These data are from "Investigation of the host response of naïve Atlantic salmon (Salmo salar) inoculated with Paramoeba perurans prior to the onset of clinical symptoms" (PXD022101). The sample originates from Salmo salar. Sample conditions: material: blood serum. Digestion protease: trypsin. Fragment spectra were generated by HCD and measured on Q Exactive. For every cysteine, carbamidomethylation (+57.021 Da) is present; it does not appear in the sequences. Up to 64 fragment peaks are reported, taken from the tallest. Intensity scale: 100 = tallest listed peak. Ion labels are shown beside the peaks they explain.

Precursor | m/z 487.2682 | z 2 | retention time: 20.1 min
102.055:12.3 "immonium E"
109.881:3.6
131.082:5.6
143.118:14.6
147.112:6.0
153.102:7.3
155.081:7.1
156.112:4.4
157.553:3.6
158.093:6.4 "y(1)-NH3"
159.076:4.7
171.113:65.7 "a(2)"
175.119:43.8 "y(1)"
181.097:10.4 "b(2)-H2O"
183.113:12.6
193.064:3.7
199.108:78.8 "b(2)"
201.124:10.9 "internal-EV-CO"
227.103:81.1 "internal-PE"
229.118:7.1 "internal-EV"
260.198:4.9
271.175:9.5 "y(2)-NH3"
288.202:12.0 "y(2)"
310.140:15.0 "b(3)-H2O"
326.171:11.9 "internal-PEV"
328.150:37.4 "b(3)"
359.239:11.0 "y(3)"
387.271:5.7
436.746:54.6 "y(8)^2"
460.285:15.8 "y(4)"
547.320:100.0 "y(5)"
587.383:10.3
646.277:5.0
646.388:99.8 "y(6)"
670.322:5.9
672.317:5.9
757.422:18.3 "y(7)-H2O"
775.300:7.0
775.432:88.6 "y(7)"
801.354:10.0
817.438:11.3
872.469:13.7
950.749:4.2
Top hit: TPEVSTALR
Match confidence: near certain
Mods: none
Molecular formula: C41H72N12O15
Theoretical neutral mass: 972.5240 Da
Intensity explained: 83%
Cleavages seen: 8 of 8
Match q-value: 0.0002
Source protein: Lipocalin (LIPO, B5XCL8)
Position in protein: 144-152
Neutral mass: 972.522 Da